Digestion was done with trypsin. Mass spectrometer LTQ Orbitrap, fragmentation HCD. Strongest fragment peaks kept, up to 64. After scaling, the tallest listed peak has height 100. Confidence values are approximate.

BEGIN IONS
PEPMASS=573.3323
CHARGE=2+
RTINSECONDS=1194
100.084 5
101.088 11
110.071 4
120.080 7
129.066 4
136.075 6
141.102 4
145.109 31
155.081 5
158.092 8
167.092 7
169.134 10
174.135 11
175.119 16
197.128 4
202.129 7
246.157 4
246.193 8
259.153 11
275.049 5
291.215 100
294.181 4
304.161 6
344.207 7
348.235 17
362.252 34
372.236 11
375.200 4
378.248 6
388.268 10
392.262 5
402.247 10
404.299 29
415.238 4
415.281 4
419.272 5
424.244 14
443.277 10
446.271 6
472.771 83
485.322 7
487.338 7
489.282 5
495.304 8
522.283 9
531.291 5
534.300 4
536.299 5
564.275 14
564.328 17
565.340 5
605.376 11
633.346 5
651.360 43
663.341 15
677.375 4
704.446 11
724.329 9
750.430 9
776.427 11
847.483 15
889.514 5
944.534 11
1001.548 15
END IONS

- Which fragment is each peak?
  y1+ +K[iTRAQ4plex] (291.215); y2+ +I (404.299); y3+ +C[Carbamidomethyl] (564.328); y4+ +S (651.360); y5+ +V (750.430); y6+ +P (847.483); y6++ (424.244); y7+ +P (944.534); y7++ (472.771); b1+ +[iTRAQ4plex]-G (202.129); b4+ +PPV (495.304); y4-H2O+ (633.346); y6-H2O++ (415.238); a1+ (174.135); internal PV-CO (169.134); internal PV (197.128); internal PPV (294.181); tag ion (145.109)

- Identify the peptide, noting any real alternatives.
  [iTRAQ4plex]-GPPVSC[Carbamidomethyl]IK[iTRAQ4plex], firm

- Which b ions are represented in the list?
  b1 and b4.